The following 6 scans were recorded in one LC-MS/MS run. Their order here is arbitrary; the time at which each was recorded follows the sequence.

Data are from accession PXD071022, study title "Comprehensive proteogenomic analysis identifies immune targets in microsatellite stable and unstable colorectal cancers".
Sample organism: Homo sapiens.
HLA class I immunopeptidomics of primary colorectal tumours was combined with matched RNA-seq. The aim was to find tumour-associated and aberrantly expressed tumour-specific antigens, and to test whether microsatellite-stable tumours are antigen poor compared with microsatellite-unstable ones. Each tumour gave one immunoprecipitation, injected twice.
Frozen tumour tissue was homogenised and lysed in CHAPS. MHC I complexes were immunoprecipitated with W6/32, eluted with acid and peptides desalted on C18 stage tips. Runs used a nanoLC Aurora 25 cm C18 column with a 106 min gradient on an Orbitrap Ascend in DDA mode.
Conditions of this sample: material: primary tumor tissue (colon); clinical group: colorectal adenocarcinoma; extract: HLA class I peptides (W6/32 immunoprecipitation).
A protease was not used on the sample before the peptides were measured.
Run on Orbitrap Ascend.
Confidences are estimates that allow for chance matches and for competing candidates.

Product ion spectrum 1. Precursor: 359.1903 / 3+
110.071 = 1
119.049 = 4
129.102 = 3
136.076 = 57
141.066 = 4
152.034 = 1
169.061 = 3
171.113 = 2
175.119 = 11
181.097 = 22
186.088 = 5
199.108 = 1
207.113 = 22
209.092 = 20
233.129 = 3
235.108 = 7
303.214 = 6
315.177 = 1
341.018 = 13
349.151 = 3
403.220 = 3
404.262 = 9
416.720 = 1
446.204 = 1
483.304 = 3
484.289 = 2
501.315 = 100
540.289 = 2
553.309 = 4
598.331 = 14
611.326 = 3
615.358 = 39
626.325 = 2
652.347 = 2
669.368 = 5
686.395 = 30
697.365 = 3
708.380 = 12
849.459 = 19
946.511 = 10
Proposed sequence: EPYANPTKR (prob. 0.99)
Labelled peaks:
110.071 = 1 "?"
119.049 = 4 "?"
129.102 = 3 "?"
136.076 = 57 "immonium Y"
141.066 = 4 "?"
152.034 = 1 "?"
169.061 = 3 "?"
171.113 = 2 "?"
175.119 = 11 "y1"
181.097 = 22 "?"
186.088 = 5 "int. AN"
199.108 = 1 "a2"
207.113 = 22 "int. YA-CO"
209.092 = 20 "b2-H2O"
233.129 = 3 "?"
235.108 = 7 "int. YA"
303.214 = 6 "y2"
315.177 = 1 "?"
341.018 = 13 "?"
349.151 = 3 "int. YAN"
403.220 = 3 "?"
404.262 = 9 "y3"
416.720 = 1 "y7-NH3 2+"
446.204 = 1 "int. PYAN"
483.304 = 3 "y4-H2O"
484.289 = 2 "y4-NH3"
501.315 = 100 "y4"
540.289 = 2 "?"
553.309 = 4 "?"
598.331 = 14 "y5-NH3"
611.326 = 3 "?"
615.358 = 39 "y5"
626.325 = 2 "?"
652.347 = 2 "?"
669.368 = 5 "y6-NH3"
686.395 = 30 "y6"
697.365 = 3 "?"
708.380 = 12 "?"
849.459 = 19 "y7"
946.511 = 10 "y8"
RT (min): 19.7

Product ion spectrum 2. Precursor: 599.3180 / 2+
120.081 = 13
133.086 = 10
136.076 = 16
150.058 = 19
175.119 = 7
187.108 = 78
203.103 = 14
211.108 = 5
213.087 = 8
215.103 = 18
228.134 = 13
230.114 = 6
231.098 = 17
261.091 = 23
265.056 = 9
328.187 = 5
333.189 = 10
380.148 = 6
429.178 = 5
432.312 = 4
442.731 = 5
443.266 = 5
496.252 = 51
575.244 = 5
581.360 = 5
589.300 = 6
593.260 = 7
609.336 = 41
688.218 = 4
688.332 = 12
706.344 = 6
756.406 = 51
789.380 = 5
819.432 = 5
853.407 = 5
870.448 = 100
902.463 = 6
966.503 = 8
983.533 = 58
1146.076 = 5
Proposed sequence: DVLNFIYSAR (prob. 0.99)
Labelled peaks:
120.081 = 13 "immonium F"
133.086 = 10 "?"
136.076 = 16 "immonium Y"
150.058 = 19 "?"
175.119 = 7 "y1"
187.108 = 78 "a2"
203.103 = 14 "?"
211.108 = 5 "?"
213.087 = 8 "?"
215.103 = 18 "b2"
228.134 = 13 "int. LN"
230.114 = 6 "?"
231.098 = 17 "?"
261.091 = 23 "?"
265.056 = 9 "?"
328.187 = 5 "b3"
333.189 = 10 "y3"
380.148 = 6 "?"
429.178 = 5 "?"
432.312 = 4 "?"
442.731 = 5 "?"
443.266 = 5 "?"
496.252 = 51 "y4"
575.244 = 5 "?"
581.360 = 5 "?"
589.300 = 6 "b5"
593.260 = 7 "?"
609.336 = 41 "y5"
688.218 = 4 "?"
688.332 = 12 "?"
706.344 = 6 "?"
756.406 = 51 "y6"
789.380 = 5 "?"
819.432 = 5 "?"
853.407 = 5 "?"
870.448 = 100 "y7"
902.463 = 6 "?"
966.503 = 8 "y8-NH3"
983.533 = 58 "y8"
1146.076 = 5 "?"
RT (min): 105.4

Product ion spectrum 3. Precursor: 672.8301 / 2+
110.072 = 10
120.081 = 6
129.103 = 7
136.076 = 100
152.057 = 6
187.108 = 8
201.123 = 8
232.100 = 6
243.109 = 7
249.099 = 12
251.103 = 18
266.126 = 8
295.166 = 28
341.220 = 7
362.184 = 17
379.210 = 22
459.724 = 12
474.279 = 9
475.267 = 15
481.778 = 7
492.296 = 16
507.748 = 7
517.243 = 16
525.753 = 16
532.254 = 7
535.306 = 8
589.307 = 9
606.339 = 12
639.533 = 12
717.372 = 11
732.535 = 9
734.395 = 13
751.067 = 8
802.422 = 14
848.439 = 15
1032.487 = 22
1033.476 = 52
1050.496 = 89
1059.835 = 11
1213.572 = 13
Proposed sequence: QHLINQNSDYL (prob. 0.99)
Labelled peaks:
110.072 = 10 "immonium H"
120.081 = 6 "?"
129.103 = 7 "?"
136.076 = 100 "immonium Y"
152.057 = 6 "?"
187.108 = 8 "?"
201.123 = 8 "?"
232.100 = 6 "?"
243.109 = 7 "int. NQ"
249.099 = 12 "b2-NH3"
251.103 = 18 "?"
266.126 = 8 "b2"
295.166 = 28 "y2"
341.220 = 7 "int. LIN"
362.184 = 17 "b3-NH3"
379.210 = 22 "b3"
459.724 = 12 "b8-NH3 2+"
474.279 = 9 "b4-H2O"
475.267 = 15 "b4-NH3"
481.778 = 7 "?"
492.296 = 16 "b4"
507.748 = 7 "?"
517.243 = 16 "b9-NH3 2+"
525.753 = 16 "b9 2+"
532.254 = 7 "?"
535.306 = 8 "?"
589.307 = 9 "b5-NH3"
606.339 = 12 "b5"
639.533 = 12 "?"
717.372 = 11 "b6-NH3"
732.535 = 9 "?"
734.395 = 13 "b6"
751.067 = 8 "?"
802.422 = 14 "?"
848.439 = 15 "b7"
1032.487 = 22 "b9-H2O"
1033.476 = 52 "b9-NH3"
1050.496 = 89 "b9"
1059.835 = 11 "?"
1213.572 = 13 "b10"
RT (min): 64.0

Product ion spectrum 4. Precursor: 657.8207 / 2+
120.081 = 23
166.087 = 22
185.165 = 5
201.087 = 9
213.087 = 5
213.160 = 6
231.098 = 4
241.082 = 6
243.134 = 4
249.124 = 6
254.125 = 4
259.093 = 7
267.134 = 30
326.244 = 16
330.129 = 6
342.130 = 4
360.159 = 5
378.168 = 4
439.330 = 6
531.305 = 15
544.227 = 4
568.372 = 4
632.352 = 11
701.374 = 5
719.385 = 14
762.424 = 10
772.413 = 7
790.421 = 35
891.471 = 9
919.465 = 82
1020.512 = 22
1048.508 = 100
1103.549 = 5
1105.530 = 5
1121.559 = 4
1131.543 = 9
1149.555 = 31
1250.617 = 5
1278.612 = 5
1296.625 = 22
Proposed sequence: NRLFTSAEETF (prob. 0.99)
Labelled peaks:
120.081 = 23 "immonium F"
166.087 = 22 "y1"
185.165 = 5 "?"
201.087 = 9 "int. AE"
213.087 = 5 "int. ET-H2O"
213.160 = 6 "?"
231.098 = 4 "int. ET"
241.082 = 6 "int. EE-H2O"
243.134 = 4 "?"
249.124 = 6 "y2-H2O"
254.125 = 4 "b2-NH3"
259.093 = 7 "int. EE"
267.134 = 30 "y2"
326.244 = 16 "?"
330.129 = 6 "int. AEE"
342.130 = 4 "?"
360.159 = 5 "?"
378.168 = 4 "y3-H2O"
439.330 = 6 "?"
531.305 = 15 "b4"
544.227 = 4 "?"
568.372 = 4 "?"
632.352 = 11 "b5"
701.374 = 5 "b6-H2O"
719.385 = 14 "b6"
762.424 = 10 "a7"
772.413 = 7 "b7-H2O"
790.421 = 35 "b7"
891.471 = 9 "a8"
919.465 = 82 "b8"
1020.512 = 22 "a9"
1048.508 = 100 "b9"
1103.549 = 5 "?"
1105.530 = 5 "?"
1121.559 = 4 "a10"
1131.543 = 9 "b10-H2O"
1149.555 = 31 "b10"
1250.617 = 5 "?"
1278.612 = 5 "?"
1296.625 = 22 "?"
RT (min): 80.6

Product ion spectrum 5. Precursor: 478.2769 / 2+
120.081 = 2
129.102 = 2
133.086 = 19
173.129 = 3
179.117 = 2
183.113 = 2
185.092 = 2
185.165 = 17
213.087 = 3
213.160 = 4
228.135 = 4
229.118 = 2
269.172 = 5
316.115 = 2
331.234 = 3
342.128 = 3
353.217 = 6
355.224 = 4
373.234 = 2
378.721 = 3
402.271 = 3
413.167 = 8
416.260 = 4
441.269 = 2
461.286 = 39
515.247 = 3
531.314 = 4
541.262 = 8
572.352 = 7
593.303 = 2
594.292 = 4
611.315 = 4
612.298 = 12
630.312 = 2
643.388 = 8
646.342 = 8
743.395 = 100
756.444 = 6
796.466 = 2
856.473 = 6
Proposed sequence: VIPDEAKAL (prob. 0.99)
Labelled peaks:
120.081 = 2 "?"
129.102 = 2 "?"
133.086 = 19 "?"
173.129 = 3 "?"
179.117 = 2 "?"
183.113 = 2 "?"
185.092 = 2 "int. PD-CO"
185.165 = 17 "a2"
213.087 = 3 "int. PD"
213.160 = 4 "b2"
228.135 = 4 "?"
229.118 = 2 "?"
269.172 = 5 "?"
316.115 = 2 "int. DEA"
331.234 = 3 "y3"
342.128 = 3 "int. PDE"
353.217 = 6 "?"
355.224 = 4 "?"
373.234 = 2 "?"
378.721 = 3 "?"
402.271 = 3 "y4"
413.167 = 8 "int. PDEA"
416.260 = 4 "?"
441.269 = 2 "?"
461.286 = 39 "?"
515.247 = 3 "?"
531.314 = 4 "y5"
541.262 = 8 "int. PDEAK"
572.352 = 7 "?"
593.303 = 2 "?"
594.292 = 4 "?"
611.315 = 4 "?"
612.298 = 12 "int. PDEAKA"
630.312 = 2 "?"
643.388 = 8 "?"
646.342 = 8 "y6"
743.395 = 100 "y7"
756.444 = 6 "?"
796.466 = 2 "?"
856.473 = 6 "y8"
RT (min): 53.8

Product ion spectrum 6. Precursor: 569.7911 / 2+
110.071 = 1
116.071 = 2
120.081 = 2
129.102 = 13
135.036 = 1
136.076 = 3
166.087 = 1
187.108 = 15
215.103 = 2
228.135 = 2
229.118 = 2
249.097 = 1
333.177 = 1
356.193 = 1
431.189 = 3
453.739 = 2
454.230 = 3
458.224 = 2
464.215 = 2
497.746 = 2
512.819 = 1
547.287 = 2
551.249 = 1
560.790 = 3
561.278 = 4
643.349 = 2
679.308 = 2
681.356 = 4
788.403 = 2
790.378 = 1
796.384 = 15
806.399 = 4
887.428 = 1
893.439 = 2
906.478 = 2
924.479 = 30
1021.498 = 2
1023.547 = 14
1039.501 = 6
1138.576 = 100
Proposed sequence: DVKDGKYSQV (prob. 0.99)
Labelled peaks:
110.071 = 1 "?"
116.071 = 2 "?"
120.081 = 2 "?"
129.102 = 13 "?"
135.036 = 1 "?"
136.076 = 3 "immonium Y"
166.087 = 1 "?"
187.108 = 15 "a2"
215.103 = 2 "b2"
228.135 = 2 "y2-H2O"
229.118 = 2 "y2-NH3"
249.097 = 1 "?"
333.177 = 1 "y3"
356.193 = 1 "?"
431.189 = 3 "?"
453.739 = 2 "y8-H2O 2+"
454.230 = 3 "y8-NH3 2+"
458.224 = 2 "b4"
464.215 = 2 "int. DGKY"
497.746 = 2 "?"
512.819 = 1 "?"
547.287 = 2 "?"
551.249 = 1 "?"
560.790 = 3 "precursor-H2O 2+"
561.278 = 4 "precursor-NH3 2+"
643.349 = 2 "b6"
679.308 = 2 "?"
681.356 = 4 "y6"
788.403 = 2 "b7-H2O"
790.378 = 1 "?"
796.384 = 15 "y7"
806.399 = 4 "b7"
887.428 = 1 "?"
893.439 = 2 "b8"
906.478 = 2 "y8-H2O"
924.479 = 30 "y8"
1021.498 = 2 "b9"
1023.547 = 14 "y9"
1039.501 = 6 "?"
1138.576 = 100 "precursor"
RT (min): 28.7